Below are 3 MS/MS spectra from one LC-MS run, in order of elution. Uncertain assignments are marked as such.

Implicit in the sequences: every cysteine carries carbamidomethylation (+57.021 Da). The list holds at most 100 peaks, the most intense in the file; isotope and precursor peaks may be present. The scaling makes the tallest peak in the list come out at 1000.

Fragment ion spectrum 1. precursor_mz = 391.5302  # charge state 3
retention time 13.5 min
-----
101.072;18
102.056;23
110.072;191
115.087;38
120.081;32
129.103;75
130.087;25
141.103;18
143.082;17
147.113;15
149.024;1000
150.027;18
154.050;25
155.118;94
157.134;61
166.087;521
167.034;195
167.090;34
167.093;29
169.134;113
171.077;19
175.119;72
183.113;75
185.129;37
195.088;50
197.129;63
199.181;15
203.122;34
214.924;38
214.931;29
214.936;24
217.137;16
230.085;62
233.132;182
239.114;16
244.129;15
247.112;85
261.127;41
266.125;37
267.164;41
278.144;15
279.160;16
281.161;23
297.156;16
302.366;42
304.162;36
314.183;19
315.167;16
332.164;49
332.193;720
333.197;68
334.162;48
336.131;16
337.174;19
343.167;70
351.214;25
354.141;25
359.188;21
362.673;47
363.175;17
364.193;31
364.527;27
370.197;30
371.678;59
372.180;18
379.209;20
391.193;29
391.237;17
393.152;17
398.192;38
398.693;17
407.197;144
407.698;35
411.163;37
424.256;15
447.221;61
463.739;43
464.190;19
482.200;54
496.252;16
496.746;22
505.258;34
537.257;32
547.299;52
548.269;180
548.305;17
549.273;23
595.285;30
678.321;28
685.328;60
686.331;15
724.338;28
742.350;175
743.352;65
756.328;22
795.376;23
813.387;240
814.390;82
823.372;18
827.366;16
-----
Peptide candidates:
  VM(+15.99)IAGHTDE(+14.02)R(+14.02) (0.85)
Monoisotopic mass: 1171.5656 Da
Error: +2.7 ppm
Share of listed intensity explained: 45%
Source protein: Peptidoglycan-associated lipoprotein (pal, P26493)
Species: Legionella pneumophila
Annotation: Imm-H = 110.072, b2-CH4SO = 183.113, b2 = 247.112, y4-NH3²⁺ = 266.125, y2-H2O = 314.183, y2-NH3 = 315.167, int M(+15.99)IA = 332.164, y2 = 332.193, y2 iso1 = 333.197, y5-H2O²⁺ = 334.162, int HTD-H2O = 336.131, y5²⁺ = 343.167, int HTD = 354.141, y6-H2O²⁺ = 362.673, y6-H2O²⁺ iso1 = 363.175, precursor-CH4SO³⁺ = 370.197, y6²⁺ = 371.678, y6²⁺ iso1 = 372.180, int IAGH = 379.209, y7-H2O²⁺ = 398.192, y7-H2O²⁺ iso1 = 398.693, y7²⁺ = 407.197, y7²⁺ iso1 = 407.698, int GHTD = 411.163, b5-CH4SO = 424.256, y3 = 447.221, y8²⁺ = 463.739, y9-CH4SO²⁺ = 505.258, y9²⁺ = 537.257, y4 = 548.269, y4 iso1 = 549.273, y5 = 685.328, y5 iso1 = 686.331, y6-H2O = 724.338, y6 = 742.350, y6 iso1 = 743.352, y7-H2O = 795.376, y7 = 813.387, y7 iso1 = 814.390, b8-H2O = 823.372

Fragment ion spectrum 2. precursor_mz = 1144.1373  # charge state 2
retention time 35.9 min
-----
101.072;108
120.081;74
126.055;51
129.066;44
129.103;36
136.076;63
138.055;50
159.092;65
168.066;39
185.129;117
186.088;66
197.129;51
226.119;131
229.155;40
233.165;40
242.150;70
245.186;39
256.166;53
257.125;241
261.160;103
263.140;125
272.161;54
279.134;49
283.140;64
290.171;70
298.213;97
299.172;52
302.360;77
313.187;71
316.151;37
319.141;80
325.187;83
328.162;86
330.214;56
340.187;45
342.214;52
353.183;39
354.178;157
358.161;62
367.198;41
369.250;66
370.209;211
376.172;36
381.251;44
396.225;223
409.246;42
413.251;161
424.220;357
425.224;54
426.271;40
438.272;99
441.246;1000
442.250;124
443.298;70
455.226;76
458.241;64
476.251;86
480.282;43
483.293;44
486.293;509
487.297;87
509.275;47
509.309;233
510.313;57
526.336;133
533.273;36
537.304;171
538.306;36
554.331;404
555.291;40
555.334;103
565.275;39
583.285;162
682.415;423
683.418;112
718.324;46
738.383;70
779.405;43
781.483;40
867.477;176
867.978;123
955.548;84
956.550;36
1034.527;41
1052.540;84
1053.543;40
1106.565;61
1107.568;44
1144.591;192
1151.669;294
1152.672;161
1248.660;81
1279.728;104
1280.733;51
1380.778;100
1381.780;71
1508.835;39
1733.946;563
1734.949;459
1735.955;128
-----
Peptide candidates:
  AGQLAIPQQTGAPVSSVPVPVE(+14.02)K (0.90)
Monoisotopic mass: 2286.2583 Da
Error: +0.7 ppm
Share of listed intensity explained: 71%
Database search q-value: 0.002
Source protein: Protein-export membrane protein SecG (secG, A0A1S0VIN1)
Species: Legionella pneumophila
Annotation: a2 = 101.072, b2 = 129.066, y1-H2O = 129.103, int LA = 185.129, int GQ = 186.088, int PV = 197.129, int PQ = 226.119, int QL = 242.150, b3 = 257.125, y2-H2O = 272.161, y2 = 290.171, int LAI = 298.213, int GQL = 299.172, int QLA = 313.187, int GAPV = 325.187, int PVE(+14.02) = 340.187, a4 = 342.214, b4-NH3 = 353.183, int PQQ = 354.178, b4 = 370.209, a5 = 413.251, b5-NH3 = 424.220, b5-NH3 iso1 = 425.224, int QLAI = 426.271, b5 = 441.246, b5 iso1 = 442.250, int PQQT = 455.226, y4 = 486.293, y4 iso1 = 487.297, a6 = 526.336, b6-NH3 = 537.304, b6-NH3 iso1 = 538.306, b6 = 554.331, b6 iso1 = 555.334, int PQQTGA = 583.285, y6 = 682.415, y6 iso1 = 683.418, y7 = 781.483, y17²⁺ = 867.477, y17²⁺ iso1 = 867.978, y9 = 955.548, y9 iso1 = 956.550, y11 = 1151.669, y11 iso1 = 1152.672, y13 = 1279.728, y13 iso1 = 1280.733, y14 = 1380.778, y14 iso1 = 1381.780, y15 = 1508.835, y17 = 1733.946, y17 iso1 = 1734.949, y17 iso2 = 1735.955

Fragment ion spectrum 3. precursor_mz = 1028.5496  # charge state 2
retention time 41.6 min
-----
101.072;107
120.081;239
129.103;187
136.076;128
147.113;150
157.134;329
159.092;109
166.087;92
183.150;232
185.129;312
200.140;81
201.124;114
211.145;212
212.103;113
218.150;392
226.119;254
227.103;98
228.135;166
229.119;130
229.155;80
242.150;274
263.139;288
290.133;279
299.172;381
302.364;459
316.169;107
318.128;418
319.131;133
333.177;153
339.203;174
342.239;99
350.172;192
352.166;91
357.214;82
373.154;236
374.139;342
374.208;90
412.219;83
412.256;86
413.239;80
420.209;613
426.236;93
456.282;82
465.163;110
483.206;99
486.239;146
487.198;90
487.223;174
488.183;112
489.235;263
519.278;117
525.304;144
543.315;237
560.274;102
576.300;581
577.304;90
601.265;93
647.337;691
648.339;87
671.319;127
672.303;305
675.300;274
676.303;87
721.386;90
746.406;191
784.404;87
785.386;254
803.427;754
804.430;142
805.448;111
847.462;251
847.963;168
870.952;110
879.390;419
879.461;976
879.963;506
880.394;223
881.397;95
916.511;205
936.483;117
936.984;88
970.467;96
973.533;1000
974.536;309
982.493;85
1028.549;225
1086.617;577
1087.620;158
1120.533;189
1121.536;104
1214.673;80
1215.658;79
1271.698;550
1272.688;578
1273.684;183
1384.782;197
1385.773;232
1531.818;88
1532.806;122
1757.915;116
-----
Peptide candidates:
  AINPQ(+0.98)M(+15.99)IGQLGLGVAGVSDAK (0.65)
  AINPQM(+15.99)IGQ(+0.98)LGLGVAGVSDAK (0.20)
Annotation, assuming the first: Imm-Q = 101.072, y1-H2O = 129.103, y1 = 147.113, a2 = 157.134, b2 = 185.129, y2-H2O = 200.140, y2-NH3 = 201.124, int NP = 212.103, y2 = 218.150, int PQ(+0.98) = 227.103, int IN = 228.135, int QL = 242.150, b3 = 299.172, y3 = 333.177, int PQ(+0.98)M(+15.99) = 374.139, int IGQL = 412.256, y4 = 420.209, int PQ(+0.98)M(+15.99)I = 487.223, int NPQ(+0.98)M(+15.99) = 488.183, y5 = 519.278, y6 = 576.300, y6 iso1 = 577.304, y7 = 647.337, y7 iso1 = 648.339, b6 = 672.303, b7-CH4SO = 721.386, y8 = 746.406, b7 = 785.386, y9 = 803.427, y9 iso1 = 804.430, y18-CH4SO²⁺ = 847.462, y18-CH4SO²⁺ iso1 = 847.963, y18-NH3²⁺ = 870.952, y18²⁺ = 879.461, y18²⁺ iso1 = 879.963, y10 = 916.511, y19²⁺ = 936.483, y19²⁺ iso1 = 936.984, b9 = 970.467, y11 = 973.533, y11 iso1 = 974.536, precursor²⁺ = 1028.549, y12 = 1086.617, y12 iso1 = 1087.620, y13 = 1214.673, y14 = 1271.698, y15 = 1384.782, y16 = 1531.818, y18 = 1757.915

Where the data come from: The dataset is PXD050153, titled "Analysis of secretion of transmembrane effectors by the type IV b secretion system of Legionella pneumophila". The sample comes from Legionella pneumophila. The proteins underwent trypsin digestion. These are HCD spectra acquired on Q Exactive.